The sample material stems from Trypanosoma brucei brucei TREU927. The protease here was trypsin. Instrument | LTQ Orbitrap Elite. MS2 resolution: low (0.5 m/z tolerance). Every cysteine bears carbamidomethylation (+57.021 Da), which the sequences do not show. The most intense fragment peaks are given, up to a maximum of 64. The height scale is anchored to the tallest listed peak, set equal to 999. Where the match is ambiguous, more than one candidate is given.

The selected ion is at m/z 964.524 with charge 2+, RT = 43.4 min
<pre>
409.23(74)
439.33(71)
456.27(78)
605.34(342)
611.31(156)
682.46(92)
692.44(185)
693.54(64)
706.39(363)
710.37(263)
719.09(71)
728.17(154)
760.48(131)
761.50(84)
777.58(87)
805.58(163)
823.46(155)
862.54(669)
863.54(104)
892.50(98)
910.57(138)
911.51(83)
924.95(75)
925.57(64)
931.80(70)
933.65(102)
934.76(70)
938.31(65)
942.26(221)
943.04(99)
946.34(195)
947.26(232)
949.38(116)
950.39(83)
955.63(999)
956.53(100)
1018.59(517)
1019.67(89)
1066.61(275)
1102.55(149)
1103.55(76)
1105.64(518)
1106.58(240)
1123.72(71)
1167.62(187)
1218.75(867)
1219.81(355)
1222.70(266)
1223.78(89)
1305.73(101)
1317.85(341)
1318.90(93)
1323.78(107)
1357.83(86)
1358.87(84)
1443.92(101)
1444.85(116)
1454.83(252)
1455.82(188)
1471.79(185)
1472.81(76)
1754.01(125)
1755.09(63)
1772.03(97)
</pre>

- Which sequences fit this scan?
  WTSVHVLSGVGVTPVAYR
P(correct): 99%
Close rivals: none found

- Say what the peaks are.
  y3 409.23, b4-H2O 456.27, y5 605.34, b5 611.31, a6 682.46, b6-H2O 692.44, b6-H2O+i 693.54, y6 706.39, b6 710.37, y14-H2O(2+) 719.09, y14(2+) 728.17, b15(2+) 760.48, y15(2+) 777.58, y7 805.58, b7 823.46, y8 862.54, y8+i 863.54, b8-H2O 892.50, b8 910.57, b8+i 911.51, prec-H2O(2+) 955.63, y10 1018.59, y10+i 1019.67, b10 1066.61, y11 1105.64, y11+i 1106.58, b11 1123.72, y12 1218.75, y12+i 1219.81, b12 1222.70, b12+i 1223.78, b13-H2O 1305.73, y13 1317.85, y13+i 1318.90, b13 1323.78, y14 1454.83, y14+i 1455.82, b17 1754.01, b17+i 1755.09

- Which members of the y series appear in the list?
  y3, y5, y6, y7, y8, y10, y11, y12, y13, y14 and y15.